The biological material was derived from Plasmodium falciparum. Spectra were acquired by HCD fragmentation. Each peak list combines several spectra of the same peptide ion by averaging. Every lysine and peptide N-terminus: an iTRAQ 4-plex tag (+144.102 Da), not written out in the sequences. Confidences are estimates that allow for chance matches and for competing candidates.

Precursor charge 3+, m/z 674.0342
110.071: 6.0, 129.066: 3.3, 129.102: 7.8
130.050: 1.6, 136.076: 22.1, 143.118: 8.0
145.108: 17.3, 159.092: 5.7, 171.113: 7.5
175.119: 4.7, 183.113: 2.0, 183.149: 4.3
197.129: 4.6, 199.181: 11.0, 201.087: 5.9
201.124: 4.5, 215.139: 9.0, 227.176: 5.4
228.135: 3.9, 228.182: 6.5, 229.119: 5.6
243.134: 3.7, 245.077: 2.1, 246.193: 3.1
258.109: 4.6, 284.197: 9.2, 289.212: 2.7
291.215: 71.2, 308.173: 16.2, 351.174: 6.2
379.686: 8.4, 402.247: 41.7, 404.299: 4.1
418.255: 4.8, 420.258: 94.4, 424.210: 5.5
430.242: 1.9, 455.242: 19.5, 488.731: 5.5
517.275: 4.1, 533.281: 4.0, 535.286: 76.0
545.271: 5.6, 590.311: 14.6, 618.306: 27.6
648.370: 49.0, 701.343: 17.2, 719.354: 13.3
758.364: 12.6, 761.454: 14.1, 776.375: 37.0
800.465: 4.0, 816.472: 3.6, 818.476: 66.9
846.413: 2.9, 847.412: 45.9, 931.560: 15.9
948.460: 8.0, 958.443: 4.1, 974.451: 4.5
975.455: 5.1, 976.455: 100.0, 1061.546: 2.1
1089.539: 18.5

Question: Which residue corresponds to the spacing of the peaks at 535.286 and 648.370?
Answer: The gap comes to 113.084. The residue that fits is leucine or isoleucine (L/I), residue mass 113.084.

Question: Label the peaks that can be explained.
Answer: 129.066 (int GA); 136.076 (imm. Y); 143.118 (int LG-CO); 145.108 (whole tag); 171.113 (int LG); 199.181 (int IL-CO); 201.087 (int AE); 201.124 (int ID-CO); 215.139 (int EI-CO); 227.176 (int IL); 229.119 (int ID); 243.134 (int EI); 245.077 (int DE); 258.109 (int GAE); 284.197 (int ILG); 291.215 (y1); 308.173 (b1); 402.247 (y2-H2O); 420.258 (y2); 455.242 (b2); 517.275 (y3-H2O); 535.286 (y3); 590.311 (a3); 618.306 (b3); 648.370 (y4); 701.343 (b4-H2O); 719.354 (b4); 758.364 (b5-H2O); 761.454 (y5); 776.375 (b5); 800.465 (y6-H2O); 818.476 (y6); 847.412 (b6); 931.560 (y7); 948.460 (a7); 958.443 (b7-H2O); 976.455 (b7); 1061.546 (a8); 1089.539 (b8)

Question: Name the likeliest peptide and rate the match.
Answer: YFYTGAEILGLIDEK
Match confidence: confident
Competing matches: none

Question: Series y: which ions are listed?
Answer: y1, y2, y3, y4, y5, y6 and y7.

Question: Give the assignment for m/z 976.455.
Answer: Ion b7 is the peak at m/z 976.455: the first 7 residues (YFYTGAE), charge 1+.